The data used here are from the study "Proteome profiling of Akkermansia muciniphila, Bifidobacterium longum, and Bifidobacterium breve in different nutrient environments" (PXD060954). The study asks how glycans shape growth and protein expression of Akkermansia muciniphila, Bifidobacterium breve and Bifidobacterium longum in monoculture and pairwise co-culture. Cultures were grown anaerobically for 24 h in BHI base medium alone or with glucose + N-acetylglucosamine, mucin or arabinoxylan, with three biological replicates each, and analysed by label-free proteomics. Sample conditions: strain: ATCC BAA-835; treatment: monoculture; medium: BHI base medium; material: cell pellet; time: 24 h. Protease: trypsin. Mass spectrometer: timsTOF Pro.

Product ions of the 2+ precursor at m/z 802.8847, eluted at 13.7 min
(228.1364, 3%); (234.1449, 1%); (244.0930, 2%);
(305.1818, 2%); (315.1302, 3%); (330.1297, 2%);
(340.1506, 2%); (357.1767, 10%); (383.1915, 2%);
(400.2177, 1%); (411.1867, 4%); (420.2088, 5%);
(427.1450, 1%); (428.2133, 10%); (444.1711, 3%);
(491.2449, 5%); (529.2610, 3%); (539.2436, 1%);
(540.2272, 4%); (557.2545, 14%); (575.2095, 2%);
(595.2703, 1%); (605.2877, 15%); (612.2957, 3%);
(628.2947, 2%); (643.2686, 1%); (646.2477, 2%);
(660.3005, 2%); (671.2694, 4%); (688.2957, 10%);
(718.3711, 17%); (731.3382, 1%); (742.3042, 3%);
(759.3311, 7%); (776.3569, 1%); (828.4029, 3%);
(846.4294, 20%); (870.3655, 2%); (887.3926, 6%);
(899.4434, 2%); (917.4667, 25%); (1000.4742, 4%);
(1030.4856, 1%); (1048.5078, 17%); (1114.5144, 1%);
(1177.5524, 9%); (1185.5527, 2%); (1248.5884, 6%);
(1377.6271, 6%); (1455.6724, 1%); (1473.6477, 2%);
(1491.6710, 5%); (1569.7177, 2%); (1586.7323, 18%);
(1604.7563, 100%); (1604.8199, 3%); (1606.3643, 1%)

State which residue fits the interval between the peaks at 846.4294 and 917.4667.
Observed difference: 71.0373. Matching residue: alanine (A). Residue mass: 71.0371.

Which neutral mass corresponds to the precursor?
Computed: 1603.755 Da. Method: (m/z − 1.00728) × 2.

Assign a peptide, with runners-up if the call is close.
- LNEAEMAQLNADASK	99%

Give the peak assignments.
| m/z | ion |
|---|---|
| 228.1364 | b2+ |
| 234.1449 | y2+ |
| 244.0930 | internal NE |
| 305.1818 | y3+ |
| 315.1302 | internal NEA |
| 330.1297 | internal EAE |
| 340.1506 | b3-NH3+ |
| 357.1767 | b3+ |
| 400.2177 | a4+ |
| 411.1867 | b4-NH3+ |
| 420.2088 | y4+ |
| 428.2133 | b4+ |
| 444.1711 | internal NEAE |
| 491.2449 | y5+ |
| 529.2610 | a5+ |
| 539.2436 | b5-H2O+ |
| 540.2272 | b5-NH3+ |
| 557.2545 | b5+ |
| 605.2877 | y6+ |
| 660.3005 | a6+ |
| 671.2694 | b6-NH3+ |
| 688.2957 | b6+ |
| 718.3711 | y7+ |
| 731.3382 | a7+ |
| 742.3042 | b7-NH3+ |
| 759.3311 | b7+ |
| 846.4294 | y8+ |
| 870.3655 | b8-NH3+ |
| 887.3926 | b8+ |
| 917.4667 | y9+ |
| 1000.4742 | b9+ |
| 1048.5078 | y10+ |
| 1114.5144 | b10+ |
| 1177.5524 | y11+ |
| 1185.5527 | b11+ |
| 1248.5884 | y12+ |
| 1377.6271 | y13+ |
| 1473.6477 | y14-H2O+ |
| 1491.6710 | y14+ |
| 1604.7563 | precursor+ |